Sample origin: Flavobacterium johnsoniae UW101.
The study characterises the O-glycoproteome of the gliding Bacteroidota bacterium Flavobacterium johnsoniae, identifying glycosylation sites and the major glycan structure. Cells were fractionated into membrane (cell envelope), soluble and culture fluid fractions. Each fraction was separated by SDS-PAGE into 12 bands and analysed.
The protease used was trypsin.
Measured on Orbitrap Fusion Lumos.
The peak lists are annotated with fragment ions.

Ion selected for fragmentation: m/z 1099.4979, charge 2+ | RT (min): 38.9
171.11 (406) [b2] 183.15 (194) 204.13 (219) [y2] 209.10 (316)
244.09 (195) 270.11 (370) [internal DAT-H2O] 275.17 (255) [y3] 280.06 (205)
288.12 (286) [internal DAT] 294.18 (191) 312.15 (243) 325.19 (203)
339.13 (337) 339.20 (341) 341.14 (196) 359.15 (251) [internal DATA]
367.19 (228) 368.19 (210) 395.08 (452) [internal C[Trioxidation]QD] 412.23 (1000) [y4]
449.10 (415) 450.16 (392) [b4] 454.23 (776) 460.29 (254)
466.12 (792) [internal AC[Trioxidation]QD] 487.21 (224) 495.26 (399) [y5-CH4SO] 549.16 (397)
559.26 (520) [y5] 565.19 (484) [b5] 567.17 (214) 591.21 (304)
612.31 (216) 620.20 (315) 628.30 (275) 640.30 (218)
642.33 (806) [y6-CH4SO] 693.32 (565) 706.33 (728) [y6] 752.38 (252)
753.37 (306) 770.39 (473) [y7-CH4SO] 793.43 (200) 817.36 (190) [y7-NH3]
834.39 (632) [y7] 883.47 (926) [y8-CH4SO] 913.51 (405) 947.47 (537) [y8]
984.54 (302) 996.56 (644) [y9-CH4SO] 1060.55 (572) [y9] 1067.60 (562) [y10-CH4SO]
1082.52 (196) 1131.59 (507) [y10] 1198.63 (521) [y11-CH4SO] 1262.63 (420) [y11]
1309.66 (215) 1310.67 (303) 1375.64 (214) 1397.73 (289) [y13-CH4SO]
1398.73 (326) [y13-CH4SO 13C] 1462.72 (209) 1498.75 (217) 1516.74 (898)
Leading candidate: VAC[Trioxidation]QDATAQMALLQFM[Oxidation]HAGK
Assignment confidence: 85%
Could also be: none found
PTMs: trioxidation on C3 and oxidation on M16
Formula: C91H148N26O31S3
Calculated monoisotopic mass: 2196.9966 Da
Precursor mass error: -7.0 ppm
Explained intensity: 56%
Cleavages seen: 13 of 19
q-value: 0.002